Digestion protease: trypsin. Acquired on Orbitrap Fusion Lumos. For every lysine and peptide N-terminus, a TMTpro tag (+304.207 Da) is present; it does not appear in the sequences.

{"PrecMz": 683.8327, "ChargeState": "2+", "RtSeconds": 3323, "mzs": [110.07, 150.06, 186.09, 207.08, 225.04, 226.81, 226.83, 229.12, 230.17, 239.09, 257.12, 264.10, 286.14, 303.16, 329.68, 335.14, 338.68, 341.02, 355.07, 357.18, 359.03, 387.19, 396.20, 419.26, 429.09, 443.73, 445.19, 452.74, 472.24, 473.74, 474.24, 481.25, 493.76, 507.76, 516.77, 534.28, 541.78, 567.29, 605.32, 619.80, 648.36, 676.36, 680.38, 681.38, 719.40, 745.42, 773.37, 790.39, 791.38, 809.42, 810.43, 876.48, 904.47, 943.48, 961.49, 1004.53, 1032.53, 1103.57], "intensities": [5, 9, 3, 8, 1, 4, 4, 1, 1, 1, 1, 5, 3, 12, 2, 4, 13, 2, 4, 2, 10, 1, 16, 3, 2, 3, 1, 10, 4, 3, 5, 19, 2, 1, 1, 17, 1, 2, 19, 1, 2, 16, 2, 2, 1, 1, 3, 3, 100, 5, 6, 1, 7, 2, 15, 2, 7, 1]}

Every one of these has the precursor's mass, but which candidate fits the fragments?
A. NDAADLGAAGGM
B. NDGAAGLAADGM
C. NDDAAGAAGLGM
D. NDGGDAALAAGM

NDAADLGAAGGM, listed as A. b and y ions that find a matching peak: 13 for A, 4 for B, 5 for C and 4 for D.

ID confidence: almost certain
Fragment annotation: y1 150.06, int. AGG 186.09, y2 207.08, int. DL 229.12, int. GAAG 257.12, y3 264.10, int. DLG 286.14, y4 335.14, int. ADLG 357.18, b1 419.26, b2 534.28, b3 605.32, a4 648.36, b4 676.36, b5-H2O 773.37, b5 791.38, a6 876.48, b6 904.47, b7-H2O 943.48, b7 961.49, a8 1004.53, b8 1032.53, b9 1103.57